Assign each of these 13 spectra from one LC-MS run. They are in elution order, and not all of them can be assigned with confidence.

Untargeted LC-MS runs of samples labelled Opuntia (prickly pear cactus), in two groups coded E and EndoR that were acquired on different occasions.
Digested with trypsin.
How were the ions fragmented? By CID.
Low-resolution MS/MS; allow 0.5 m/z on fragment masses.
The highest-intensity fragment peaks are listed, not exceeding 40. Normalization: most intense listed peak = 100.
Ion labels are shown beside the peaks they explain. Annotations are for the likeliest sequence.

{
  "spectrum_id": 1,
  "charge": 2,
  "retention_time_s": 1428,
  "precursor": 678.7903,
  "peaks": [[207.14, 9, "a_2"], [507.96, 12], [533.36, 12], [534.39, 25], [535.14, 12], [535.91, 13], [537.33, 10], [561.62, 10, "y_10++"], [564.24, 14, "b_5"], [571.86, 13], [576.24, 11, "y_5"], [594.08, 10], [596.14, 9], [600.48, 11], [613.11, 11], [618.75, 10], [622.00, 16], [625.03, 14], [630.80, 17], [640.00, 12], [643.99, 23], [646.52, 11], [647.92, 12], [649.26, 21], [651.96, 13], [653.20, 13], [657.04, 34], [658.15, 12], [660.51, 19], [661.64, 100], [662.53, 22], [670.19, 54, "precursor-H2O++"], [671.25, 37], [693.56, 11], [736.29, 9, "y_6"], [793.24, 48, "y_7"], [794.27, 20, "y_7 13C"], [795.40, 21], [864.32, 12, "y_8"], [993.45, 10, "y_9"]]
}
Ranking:
#1 AYEEAGC(+57.02)SDNLK | secure

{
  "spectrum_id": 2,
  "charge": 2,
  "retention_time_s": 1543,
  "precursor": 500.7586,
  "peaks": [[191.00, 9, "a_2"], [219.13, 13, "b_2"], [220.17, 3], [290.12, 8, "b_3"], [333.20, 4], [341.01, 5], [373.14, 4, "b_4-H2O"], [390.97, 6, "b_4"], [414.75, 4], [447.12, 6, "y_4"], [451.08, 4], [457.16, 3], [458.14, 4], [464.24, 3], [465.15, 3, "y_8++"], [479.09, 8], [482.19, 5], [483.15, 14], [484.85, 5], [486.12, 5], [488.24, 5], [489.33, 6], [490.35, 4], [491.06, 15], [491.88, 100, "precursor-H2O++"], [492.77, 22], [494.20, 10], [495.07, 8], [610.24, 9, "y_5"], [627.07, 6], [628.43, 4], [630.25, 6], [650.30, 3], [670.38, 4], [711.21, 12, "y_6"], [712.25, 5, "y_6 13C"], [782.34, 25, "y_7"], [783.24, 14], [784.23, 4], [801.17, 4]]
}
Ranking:
#1 AFATYTQAK | secure

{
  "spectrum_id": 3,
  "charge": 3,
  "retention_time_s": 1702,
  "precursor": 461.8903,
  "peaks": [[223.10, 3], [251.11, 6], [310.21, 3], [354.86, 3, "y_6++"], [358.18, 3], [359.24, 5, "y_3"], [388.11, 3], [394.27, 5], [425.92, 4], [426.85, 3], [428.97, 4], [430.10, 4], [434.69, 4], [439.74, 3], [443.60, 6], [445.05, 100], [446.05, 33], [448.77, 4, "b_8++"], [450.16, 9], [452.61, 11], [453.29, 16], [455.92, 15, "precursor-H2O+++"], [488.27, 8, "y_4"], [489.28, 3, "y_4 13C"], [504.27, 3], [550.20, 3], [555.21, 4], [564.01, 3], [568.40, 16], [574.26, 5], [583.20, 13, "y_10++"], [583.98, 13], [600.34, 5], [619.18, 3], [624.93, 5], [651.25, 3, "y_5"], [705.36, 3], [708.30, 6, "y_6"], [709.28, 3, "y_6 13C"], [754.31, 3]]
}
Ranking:
#1 SMREDGGYEVIK | favoured
#2 SMRDEGGYEVIK | outside chance
More than one sequence is compatible with the scan.

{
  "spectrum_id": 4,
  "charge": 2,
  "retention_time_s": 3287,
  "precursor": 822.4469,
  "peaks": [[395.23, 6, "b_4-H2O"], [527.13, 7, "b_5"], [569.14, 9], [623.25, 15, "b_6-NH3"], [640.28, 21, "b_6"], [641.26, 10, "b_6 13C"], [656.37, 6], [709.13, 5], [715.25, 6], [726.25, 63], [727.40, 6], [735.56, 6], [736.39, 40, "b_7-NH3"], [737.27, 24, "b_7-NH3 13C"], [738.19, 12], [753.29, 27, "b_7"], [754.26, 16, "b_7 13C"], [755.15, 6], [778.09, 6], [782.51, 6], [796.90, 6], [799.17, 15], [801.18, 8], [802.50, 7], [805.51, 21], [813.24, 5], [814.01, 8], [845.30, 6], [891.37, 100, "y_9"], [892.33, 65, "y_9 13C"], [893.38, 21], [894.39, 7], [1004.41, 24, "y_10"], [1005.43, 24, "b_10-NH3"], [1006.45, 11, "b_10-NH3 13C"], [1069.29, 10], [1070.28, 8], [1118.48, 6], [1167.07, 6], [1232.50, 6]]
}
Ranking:
#1 LLDANLIPTATASESK | probable

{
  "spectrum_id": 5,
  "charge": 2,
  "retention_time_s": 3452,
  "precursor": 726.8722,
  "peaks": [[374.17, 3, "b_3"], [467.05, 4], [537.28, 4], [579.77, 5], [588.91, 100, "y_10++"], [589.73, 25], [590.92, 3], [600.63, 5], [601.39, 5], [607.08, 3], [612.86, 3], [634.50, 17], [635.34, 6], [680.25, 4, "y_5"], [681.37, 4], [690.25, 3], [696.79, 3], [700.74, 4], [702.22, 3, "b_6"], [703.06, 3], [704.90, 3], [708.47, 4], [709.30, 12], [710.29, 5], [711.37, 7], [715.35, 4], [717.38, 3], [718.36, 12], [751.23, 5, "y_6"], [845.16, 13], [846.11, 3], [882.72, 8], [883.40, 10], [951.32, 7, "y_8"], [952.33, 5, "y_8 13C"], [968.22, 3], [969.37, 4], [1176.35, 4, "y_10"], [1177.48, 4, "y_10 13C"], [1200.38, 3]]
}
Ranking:
#1 YLPQSIAEEFQK | probable

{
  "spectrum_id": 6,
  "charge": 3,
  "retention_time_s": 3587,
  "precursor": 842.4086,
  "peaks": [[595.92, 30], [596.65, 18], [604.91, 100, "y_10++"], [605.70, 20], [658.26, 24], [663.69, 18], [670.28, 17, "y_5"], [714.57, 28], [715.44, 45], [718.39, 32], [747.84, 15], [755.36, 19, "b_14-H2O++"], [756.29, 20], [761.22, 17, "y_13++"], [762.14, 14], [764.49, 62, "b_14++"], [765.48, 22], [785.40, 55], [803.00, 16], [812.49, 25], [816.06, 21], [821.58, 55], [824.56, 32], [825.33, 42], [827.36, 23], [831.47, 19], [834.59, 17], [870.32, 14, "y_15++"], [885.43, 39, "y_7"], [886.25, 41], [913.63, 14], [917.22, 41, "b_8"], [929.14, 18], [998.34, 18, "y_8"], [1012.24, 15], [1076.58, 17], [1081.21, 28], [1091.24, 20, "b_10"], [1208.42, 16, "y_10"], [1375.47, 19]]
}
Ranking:
#1 IYESHVGMSSPEPIINTYANFR | probable

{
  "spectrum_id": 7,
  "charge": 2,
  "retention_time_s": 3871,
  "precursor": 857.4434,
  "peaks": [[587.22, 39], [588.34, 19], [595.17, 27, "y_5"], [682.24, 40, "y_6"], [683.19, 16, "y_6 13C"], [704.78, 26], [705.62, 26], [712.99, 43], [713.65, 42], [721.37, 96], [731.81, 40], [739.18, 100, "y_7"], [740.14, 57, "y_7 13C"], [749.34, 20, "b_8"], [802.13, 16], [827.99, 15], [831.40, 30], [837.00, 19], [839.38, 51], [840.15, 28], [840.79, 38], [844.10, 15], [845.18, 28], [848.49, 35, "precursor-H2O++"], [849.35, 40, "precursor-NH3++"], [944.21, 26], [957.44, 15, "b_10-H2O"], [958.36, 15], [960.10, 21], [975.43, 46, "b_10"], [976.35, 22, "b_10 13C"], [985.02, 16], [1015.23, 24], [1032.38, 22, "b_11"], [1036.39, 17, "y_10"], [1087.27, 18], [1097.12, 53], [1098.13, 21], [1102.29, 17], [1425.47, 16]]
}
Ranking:
#1 YVSGVATALLGSGEFSR | probable

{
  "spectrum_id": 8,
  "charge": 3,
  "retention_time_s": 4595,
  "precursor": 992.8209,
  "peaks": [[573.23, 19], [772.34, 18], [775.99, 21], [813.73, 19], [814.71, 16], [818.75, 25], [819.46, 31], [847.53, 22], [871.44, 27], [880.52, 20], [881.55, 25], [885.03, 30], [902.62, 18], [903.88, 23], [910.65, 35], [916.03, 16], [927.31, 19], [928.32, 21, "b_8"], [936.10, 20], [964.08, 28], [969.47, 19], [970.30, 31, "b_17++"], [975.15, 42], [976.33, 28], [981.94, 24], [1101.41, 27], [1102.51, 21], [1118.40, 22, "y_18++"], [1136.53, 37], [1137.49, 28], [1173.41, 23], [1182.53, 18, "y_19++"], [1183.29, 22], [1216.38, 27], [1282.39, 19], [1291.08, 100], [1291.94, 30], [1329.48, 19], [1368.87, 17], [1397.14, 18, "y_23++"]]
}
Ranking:
#1 AIEDAIEWLDKNQLAEVDEFEDKQK | probable

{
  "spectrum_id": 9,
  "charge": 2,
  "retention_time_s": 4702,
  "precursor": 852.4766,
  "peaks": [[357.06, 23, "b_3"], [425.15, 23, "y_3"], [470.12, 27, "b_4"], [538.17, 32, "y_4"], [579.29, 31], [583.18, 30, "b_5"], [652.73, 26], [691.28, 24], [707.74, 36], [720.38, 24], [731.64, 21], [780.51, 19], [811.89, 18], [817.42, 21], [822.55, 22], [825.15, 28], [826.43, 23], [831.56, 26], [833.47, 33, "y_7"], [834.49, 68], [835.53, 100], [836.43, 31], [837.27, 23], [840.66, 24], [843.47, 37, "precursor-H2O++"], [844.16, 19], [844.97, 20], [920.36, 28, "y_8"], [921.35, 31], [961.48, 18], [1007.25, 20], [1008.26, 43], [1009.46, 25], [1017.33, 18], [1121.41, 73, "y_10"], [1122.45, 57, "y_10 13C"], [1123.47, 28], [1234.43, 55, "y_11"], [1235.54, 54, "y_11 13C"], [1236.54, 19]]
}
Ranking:
#1 LENIINSSPVVLFMK | secure

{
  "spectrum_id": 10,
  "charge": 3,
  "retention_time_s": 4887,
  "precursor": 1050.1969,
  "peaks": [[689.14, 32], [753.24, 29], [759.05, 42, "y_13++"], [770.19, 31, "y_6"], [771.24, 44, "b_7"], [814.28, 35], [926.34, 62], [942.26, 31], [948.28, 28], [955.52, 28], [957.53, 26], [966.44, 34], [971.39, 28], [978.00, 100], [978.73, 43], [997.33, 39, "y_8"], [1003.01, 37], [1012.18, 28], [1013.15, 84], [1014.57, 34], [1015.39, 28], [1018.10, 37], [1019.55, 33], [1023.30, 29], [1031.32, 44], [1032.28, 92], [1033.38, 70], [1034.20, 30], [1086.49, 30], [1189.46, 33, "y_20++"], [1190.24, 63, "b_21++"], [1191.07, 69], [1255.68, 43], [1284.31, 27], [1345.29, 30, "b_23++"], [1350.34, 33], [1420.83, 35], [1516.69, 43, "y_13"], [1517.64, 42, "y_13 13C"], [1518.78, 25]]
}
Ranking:
#1 IPVC(+57.02)GMISQYNLQQPEGVHNLFYLISK | uncertain

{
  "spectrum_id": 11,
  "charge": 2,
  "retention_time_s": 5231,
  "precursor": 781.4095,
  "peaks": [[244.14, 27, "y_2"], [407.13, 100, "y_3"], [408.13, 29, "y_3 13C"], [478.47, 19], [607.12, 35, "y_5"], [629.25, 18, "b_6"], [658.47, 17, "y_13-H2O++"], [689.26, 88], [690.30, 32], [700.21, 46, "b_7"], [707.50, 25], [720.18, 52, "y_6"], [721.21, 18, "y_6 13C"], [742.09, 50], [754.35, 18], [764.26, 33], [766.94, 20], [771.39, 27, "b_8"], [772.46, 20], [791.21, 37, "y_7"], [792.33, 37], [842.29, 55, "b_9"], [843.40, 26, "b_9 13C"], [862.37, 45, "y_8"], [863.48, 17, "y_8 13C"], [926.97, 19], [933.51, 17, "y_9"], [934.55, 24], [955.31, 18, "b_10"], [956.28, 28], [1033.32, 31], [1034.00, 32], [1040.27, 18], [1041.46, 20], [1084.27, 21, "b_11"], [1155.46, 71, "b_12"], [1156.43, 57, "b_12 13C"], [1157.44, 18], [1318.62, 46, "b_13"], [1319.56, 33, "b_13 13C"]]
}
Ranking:
#1 DLTDALAAAIEAYPK | secure

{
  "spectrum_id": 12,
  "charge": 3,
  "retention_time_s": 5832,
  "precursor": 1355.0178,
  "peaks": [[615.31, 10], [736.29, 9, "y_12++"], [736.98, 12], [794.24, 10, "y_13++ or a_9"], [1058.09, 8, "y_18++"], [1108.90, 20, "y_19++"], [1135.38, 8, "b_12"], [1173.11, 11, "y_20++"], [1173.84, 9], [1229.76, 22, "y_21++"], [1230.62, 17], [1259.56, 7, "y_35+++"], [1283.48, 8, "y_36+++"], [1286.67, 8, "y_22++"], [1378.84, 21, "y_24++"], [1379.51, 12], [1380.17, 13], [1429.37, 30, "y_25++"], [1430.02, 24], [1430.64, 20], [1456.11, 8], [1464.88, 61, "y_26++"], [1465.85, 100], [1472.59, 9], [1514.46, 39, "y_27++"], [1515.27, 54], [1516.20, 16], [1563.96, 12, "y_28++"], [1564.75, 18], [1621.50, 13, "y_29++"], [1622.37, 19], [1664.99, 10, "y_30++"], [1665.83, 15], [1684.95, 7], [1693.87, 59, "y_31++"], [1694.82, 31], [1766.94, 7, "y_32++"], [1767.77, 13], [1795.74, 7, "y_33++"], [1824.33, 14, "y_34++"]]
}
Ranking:
#1 TDAEGGFGSDVVATANILETSTQVIDGRPYYFVTVLTR | probable

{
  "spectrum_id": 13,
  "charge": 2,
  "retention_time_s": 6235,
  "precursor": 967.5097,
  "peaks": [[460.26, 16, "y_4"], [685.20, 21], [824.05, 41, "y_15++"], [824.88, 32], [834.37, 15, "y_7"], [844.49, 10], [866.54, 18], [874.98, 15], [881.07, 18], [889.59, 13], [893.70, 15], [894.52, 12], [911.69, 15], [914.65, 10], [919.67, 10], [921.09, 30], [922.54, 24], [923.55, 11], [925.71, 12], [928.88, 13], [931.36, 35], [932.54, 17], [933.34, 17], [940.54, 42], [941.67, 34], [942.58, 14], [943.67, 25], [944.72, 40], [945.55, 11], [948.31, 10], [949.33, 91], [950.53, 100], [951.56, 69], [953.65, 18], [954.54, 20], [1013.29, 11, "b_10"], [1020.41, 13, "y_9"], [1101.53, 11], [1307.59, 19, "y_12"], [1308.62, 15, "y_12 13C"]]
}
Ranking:
#1 DATPEISEAVSNFLSLIK | probable